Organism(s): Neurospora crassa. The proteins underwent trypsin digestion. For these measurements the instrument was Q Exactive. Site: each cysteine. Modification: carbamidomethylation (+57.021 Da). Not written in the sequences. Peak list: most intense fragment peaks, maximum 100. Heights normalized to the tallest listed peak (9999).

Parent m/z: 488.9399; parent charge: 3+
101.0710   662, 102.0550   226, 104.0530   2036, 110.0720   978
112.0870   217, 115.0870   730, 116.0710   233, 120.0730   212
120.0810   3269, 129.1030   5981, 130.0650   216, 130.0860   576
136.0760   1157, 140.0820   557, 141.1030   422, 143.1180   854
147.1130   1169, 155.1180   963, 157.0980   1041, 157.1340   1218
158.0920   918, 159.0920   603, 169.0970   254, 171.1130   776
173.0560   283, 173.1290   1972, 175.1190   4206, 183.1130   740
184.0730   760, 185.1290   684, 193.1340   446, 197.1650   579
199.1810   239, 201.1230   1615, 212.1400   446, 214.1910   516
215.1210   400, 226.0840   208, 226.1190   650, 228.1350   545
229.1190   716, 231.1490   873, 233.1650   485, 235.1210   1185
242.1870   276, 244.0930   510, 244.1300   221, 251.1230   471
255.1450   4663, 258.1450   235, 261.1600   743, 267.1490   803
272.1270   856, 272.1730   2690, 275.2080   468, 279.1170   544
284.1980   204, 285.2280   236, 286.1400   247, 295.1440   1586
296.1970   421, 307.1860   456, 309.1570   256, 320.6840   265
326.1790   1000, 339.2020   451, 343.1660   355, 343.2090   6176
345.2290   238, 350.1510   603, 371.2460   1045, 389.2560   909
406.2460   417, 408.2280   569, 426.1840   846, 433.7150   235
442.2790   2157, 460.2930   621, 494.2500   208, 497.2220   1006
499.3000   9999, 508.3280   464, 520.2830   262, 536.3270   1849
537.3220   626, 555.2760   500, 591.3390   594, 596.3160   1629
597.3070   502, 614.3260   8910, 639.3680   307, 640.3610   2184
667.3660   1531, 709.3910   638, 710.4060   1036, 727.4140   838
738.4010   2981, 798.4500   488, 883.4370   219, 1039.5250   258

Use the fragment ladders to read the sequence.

The precursor ion at m/z 488.9399 carries charge 3+, so its neutral mass is 1463.798 Da.

y series | from C-terminus | start H2O + H+ (19.018):
y1 175.1190: +156.1012 = R
y2 272.1730: +97.0540 = P
y3 343.2090: +71.0360 = A
y4 442.2790: +99.0700 = V
y5 499.3000: +57.0210 = G
y6 614.3260: +115.0260 = D
y7 727.4140: +113.0880 = L/I
y8 798.4500: +71.0360 = A
The last y ion falls 666.36 short of MH+, which corresponds to a stretch that the mass alone does not identify

b ladder (N-terminus first), start = proton (1.007):
b2 242.1870: +241.1797 = a gap that may be K + L/I (this step gives no order)
b3 389.2560: +147.0690 = F
b4 536.3270: +147.0710 = F
b5 667.3660: +131.0390 = M
b6 738.4010: +71.0350 = A

Reading, N- to C-terminus: {241.1797}FFMALDGVAPR (unresolved stretches are given as masses). Any L could be I.

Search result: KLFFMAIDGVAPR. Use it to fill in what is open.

The gap of 241.1797 is KL, calculated 241.179.
Calculated mass 1463.796 Da; observed 1463.798 Da.

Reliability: 99%
Ion assignments:
ion	m/z
immonium M	104.0530
immonium R-NH3	112.0870
immonium F	120.0810
internal GV-CO	129.1030
internal AP-CO	141.1030
internal VA-CO	143.1180
internal GV	157.0980
internal AI-CO	157.1340
y1-NH3+	158.0920
internal AP	169.0970
internal VA	171.1130
internal DG	173.0560
y1+	175.1190
internal AI	185.1290
internal ID-CO	201.1230
a2+	214.1910
internal GVA	228.1350
internal ID	229.1190
internal LF-CO	233.1650
b2+	242.1870
internal FM-CO	251.1230
y2-NH3+	255.1450
internal LF	261.1600
internal FF-CO	267.1490
internal DGV	272.1270
y2+	272.1730
internal FM	279.1170
internal IDG	286.1400
internal FF	295.1440
y3+	343.2090
b3-H2O+	371.2460
b3+	389.2560
internal LFF	408.2280
internal FFM	426.1840
y4+	442.2790
internal FFMA	497.2220
y5+	499.3000
a4+	508.3280
b4+	536.3270
y6-H2O+	596.3160
y6-NH3+	597.3070
y6+	614.3260
a5+	639.3680
b5+	667.3660
a6+	710.4060
y7+	727.4140
b6+	738.4010
y8+	798.4500